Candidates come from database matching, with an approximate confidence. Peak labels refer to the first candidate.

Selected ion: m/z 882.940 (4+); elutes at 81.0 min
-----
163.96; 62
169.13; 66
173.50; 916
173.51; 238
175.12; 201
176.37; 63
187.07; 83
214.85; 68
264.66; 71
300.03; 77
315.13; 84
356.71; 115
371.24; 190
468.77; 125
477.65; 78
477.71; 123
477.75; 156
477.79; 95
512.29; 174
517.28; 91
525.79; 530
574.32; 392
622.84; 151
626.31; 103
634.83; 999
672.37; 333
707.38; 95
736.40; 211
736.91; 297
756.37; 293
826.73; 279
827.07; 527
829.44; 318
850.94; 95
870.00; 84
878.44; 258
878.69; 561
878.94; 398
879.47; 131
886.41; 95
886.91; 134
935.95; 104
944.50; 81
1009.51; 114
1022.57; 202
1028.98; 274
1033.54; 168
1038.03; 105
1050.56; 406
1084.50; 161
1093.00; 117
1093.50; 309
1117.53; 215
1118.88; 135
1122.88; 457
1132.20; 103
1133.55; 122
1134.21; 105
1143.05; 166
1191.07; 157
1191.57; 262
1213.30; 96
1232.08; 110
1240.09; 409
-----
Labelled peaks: 175.12 -> y1 | 371.24 -> y3 | 356.71 -> y6++ | 634.83 -> y12++ | 756.37 -> y15++ | 886.41 -> y17++ | 935.95 -> y18++ | 1028.98 -> y20++ | 1093.00 -> y21++ | 1191.07 -> y23++ | 826.73 -> y24+++ | 468.77 -> b5++ | 1050.56 -> b6 | 525.79 -> b6++ | 574.32 -> b7++ | 622.84 -> b8++ | 672.37 -> b9++ | 736.40 -> b10++ | 829.44 -> b12++ | 944.50 -> b14++ | 1009.51 -> y10-NH3 | 626.31 -> y12-NH3++ | 1084.50 -> y21-NH3++ | 1033.54 -> b6-NH3 | 517.28 -> b6-NH3++ | 1022.57 -> a6 | 878.44 -> p-NH3++++ | 187.07 -> int GE | 315.13 -> int QGE | 736.91 -> b10++ isotope | 827.07 -> y24+++ isotope | 878.69 -> p-NH3++++ isotope | 878.94 -> p-NH3++++ 2nd isotope | 886.91 -> y17++ isotope | 1093.50 -> y21++ isotope | 1191.57 -> y23++ isotope
Likeliest peptide: [+304.2071]-RPQYSNPPVQGEVMEGADNQGAGEQGRPVR as its M+1 isotope
Est. probability: 90%
Also possible: -
Modifications: a TMTpro tag on the N-terminus; Chemical formula: C141[13C]7H236N46[15N]2O50S; Theoretical neutral mass: 3526.7296 Da; Explained intensity: 66%; From protein: Y-box-binding protein 1 (Ybx1, P62960); Location: 203-232; Protein's organism: Mus musculus

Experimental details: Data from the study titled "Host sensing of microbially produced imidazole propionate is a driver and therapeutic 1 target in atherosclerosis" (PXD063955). The sample originates from Mus musculus. The study tests whether the microbial metabolite imidazole propionate (ImP) drives atherosclerosis through the imidazoline-1 receptor in myeloid cells. Mouse bone marrow-derived macrophages and embryonic fibroblasts were treated in vitro with or without ImP (10 µM), with or without the receptor antagonist AGN192403, for 3 h, then analysed by proteomics and phosphoproteomics. The proteins were cleaved with trypsin. Instrument: Orbitrap Fusion; fragmentation: HCD.